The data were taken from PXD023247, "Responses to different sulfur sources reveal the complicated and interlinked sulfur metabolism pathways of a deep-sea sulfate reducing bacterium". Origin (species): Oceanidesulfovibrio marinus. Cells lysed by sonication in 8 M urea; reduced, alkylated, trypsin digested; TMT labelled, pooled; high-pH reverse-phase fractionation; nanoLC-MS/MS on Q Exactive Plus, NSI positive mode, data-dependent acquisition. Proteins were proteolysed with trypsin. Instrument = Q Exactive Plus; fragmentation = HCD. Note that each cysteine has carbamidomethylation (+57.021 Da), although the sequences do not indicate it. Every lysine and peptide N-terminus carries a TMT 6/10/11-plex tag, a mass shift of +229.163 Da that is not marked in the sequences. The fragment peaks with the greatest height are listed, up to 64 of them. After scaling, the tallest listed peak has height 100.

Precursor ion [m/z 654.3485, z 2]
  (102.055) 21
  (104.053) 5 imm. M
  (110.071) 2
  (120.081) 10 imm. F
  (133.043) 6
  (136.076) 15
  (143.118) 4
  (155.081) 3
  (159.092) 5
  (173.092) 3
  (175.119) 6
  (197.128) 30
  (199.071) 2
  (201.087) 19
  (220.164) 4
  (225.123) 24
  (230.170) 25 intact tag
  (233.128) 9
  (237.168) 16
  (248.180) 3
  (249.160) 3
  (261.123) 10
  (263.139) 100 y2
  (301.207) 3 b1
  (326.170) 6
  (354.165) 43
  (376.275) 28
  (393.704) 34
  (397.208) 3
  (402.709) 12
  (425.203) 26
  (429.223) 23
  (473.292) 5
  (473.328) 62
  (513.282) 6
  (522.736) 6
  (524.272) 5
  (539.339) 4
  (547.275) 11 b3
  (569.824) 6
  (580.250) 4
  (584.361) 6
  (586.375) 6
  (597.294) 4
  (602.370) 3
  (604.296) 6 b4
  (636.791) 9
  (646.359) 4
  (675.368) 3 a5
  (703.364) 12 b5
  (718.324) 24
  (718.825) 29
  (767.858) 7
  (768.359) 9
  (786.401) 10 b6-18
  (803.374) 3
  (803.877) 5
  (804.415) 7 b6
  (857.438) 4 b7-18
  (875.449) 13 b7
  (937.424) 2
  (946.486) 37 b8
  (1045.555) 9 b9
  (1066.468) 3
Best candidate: AMDGVTAAVPF
Certainty: 99%
Alternatives: none found
Modifications: only the fixed ones
Precursor error: +2.3 ppm
Share of listed intensity explained: 31%
Taxon: Oceanidesulfovibrio marinus
Termini: one end was not made by the enzyme
Order taken from the database: M2-D3, P10-F11